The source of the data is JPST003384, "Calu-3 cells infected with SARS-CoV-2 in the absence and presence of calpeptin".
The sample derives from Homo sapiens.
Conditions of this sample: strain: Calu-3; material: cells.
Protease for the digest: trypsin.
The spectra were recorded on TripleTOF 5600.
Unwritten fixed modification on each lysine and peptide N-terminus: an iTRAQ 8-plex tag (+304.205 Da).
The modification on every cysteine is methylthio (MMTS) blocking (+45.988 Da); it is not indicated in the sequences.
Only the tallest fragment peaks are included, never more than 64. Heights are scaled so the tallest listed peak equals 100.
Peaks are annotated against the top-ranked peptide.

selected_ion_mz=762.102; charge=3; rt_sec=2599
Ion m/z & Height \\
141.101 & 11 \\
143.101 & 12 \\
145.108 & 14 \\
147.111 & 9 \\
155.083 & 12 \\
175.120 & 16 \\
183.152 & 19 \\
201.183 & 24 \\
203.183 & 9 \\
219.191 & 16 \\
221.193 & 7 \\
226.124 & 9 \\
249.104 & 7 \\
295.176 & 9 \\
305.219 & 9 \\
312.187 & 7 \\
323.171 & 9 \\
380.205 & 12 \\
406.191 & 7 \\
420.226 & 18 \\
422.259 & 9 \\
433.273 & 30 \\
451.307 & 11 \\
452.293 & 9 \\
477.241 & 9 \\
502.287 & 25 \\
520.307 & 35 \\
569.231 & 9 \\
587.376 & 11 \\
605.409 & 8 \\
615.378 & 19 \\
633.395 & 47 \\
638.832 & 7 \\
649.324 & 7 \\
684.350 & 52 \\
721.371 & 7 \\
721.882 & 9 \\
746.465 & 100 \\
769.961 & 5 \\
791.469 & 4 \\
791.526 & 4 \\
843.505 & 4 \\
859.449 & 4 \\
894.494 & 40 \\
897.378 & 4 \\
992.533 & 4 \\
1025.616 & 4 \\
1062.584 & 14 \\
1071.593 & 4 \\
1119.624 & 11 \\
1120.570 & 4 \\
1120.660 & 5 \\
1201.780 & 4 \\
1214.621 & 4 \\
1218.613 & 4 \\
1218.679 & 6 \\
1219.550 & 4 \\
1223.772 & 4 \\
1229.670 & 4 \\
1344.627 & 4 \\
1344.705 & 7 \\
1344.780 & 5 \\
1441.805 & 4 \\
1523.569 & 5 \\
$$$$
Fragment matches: y1 (175.120), y5 (684.350), y7 (894.494), y9 (1062.584), y10 (1119.624), y12 (1344.705), b1 (433.273), b2 (520.307), b3 (633.395), b4 (746.465), b2-H2O (502.287), b3-H2O (615.378), internal GP (155.083), internal PPQ (323.171), internal PPPQ (420.226)
Matches:
1. QSILPPPQGPAPIPFQHR (secure)
Modifications: only the fixed ones; Formula: C99[13C]7H166N29[15N]O26; Monoisotopic mass: 2283.2795 Da; Share of listed intensity explained: 55%; Protein match: Epidermal growth factor receptor kinase substrate 8-like protein 2 (EPS8L2, Q9H6S3); Location: 196-213; Taxon: Homo sapiens; Observed mass: 2283.284 Da; Residues whose order the peaks leave open: P7-Q8, P10-A11, P12-I13, P14-H17